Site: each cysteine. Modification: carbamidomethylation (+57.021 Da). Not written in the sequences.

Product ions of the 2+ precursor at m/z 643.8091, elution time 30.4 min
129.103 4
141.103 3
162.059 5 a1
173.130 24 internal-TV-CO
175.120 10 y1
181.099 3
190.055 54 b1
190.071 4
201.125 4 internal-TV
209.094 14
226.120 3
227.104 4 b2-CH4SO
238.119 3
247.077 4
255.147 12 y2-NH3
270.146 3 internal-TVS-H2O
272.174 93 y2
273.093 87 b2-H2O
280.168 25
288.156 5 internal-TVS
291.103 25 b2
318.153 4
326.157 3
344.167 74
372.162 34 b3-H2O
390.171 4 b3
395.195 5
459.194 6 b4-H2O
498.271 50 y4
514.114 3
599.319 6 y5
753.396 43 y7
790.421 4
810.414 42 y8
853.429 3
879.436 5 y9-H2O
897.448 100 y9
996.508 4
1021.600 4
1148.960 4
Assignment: [+42.0106]-M[+15.9949]TVSGPGTPEPR, secure
PTMs: acetylation on the N-terminus and oxidation on M1
Theoretical neutral mass: 1285.5973 Da
Error: +5.0 ppm
Explained intensity: 78%
Cleavages seen: 9 of 11
From protein: Protein unc-45 homolog A (UNC45A, Q9H3U1)
Protein positions: 1-12
Protein's organism: Homo sapiens
Precursor neutral mass: 1285.604 Da
Order not fixed by the main ion series: P6-G7, P9-E10

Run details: Sample origin: Homo sapiens. Cleaved with trypsin. Peptide fragmentation: HCD.